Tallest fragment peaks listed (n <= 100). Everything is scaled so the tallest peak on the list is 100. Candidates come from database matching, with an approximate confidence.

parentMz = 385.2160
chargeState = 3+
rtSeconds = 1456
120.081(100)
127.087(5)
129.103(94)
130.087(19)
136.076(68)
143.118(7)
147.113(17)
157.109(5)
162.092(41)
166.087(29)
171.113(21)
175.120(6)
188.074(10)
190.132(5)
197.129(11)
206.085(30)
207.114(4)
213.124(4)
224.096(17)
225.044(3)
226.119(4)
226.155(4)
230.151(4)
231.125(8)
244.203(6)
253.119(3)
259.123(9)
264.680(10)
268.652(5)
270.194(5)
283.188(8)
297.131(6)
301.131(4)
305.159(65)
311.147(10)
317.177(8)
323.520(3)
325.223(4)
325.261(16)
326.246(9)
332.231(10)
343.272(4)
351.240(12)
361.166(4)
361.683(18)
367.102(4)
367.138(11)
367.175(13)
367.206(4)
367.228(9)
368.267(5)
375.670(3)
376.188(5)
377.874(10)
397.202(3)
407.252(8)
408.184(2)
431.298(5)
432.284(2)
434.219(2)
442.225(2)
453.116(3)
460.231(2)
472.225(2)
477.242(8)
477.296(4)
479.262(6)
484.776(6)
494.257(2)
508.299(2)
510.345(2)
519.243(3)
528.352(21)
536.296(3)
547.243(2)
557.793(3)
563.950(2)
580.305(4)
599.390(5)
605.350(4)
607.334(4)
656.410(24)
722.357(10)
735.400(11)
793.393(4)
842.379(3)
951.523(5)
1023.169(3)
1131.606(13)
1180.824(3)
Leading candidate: RLHEADATLK
P(correct): 90%
Alternatives: none
Modified residues: none | Formula: C49H84N16O16 | Calculated mass: 1152.6251 Da | Explained intensity: 20% | Bonds covered: 7 of 9 | Protein: Golgin subfamily A member 5 (GOLGA5, Q8TBA6) | Residues: 353-362 | Taxon: Homo sapiens | Measured neutral mass: 1152.626 Da | Order not fixed by the main ion series: R1-L2, T8-L9
Marked peaks:
mz,ion
127.09,b2-NH3(2+)
129.10,y1-H2O
130.09,y1-NH3
147.11,y1
268.65,b4(2+)
270.19,b2
361.68,b6(2+)
397.20,b7(2+)
407.25,b3
432.28,y4
434.22,y8-NH3(2+)
508.30,a4
536.30,b4
607.33,b5
722.36,b6
793.39,b7

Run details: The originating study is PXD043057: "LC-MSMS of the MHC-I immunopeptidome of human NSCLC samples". Sample: Homo sapiens. Sample conditions: material: lung tumor tissue; clinical group: non-small cell lung carcinoma; extract: MHC class I immunoprecipitation (W6/32), eluted peptides. Note that the peptides were measured with no protease digestion. Recorded on orbitrap.